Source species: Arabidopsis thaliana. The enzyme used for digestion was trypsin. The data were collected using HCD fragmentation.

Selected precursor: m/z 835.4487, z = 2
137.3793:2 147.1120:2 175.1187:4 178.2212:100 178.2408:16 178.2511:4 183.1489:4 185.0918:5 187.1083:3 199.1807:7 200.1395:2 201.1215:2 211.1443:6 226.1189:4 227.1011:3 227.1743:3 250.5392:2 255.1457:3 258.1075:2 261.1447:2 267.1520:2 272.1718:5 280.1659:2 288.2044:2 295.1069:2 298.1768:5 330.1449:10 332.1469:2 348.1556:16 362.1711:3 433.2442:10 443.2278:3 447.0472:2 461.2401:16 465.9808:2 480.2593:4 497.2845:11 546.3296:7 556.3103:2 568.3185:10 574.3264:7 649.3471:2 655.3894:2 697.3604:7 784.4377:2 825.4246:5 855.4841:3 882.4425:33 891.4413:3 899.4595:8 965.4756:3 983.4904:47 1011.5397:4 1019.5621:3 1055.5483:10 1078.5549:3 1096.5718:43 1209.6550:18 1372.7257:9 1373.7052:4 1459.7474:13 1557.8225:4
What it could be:
- IPSYLLTGQEAPGAPR (99%)
Modifications: none; Molecular formula: C75H120N20O23; Calculated monoisotopic mass: 1668.8835 Da; Precursor error: -0.4 ppm; Matched intensity: 62%; Bond coverage: 12 of 15; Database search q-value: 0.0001; Neutral mass: 1668.883 Da; Residues whose order the peaks leave open: I1-P2, P12-A14
Assigned peaks: {"175.1187": "y1", "183.1489": "a2", "185.0918": "internal PS", "199.1807": "internal LL-CO", "211.1443": "b2", "226.1189": "internal APG", "227.1743": "internal LL", "255.1457": "y2-NH3", "258.1075": "internal QE", "272.1718": "y2", "280.1659": "b3-H2O", "298.1768": "b3", "330.1449": "internal PSY-H2O", "348.1556": "internal PSY", "433.2442": "a4", "443.2278": "b4-H2O", "461.2401": "b4", "480.2593": "y5-NH3", "497.2845": "y5", "546.3296": "a5", "556.3103": "b5-H2O", "568.3185": "y6", "574.3264": "b5", "697.3604": "y7", "825.4246": "y8", "882.4425": "y9", "965.4756": "y10-H2O", "983.4904": "y10", "1078.5549": "y11-H2O", "1096.5718": "y11", "1209.6550": "y12", "1372.7257": "y13", "1459.7474": "y14"}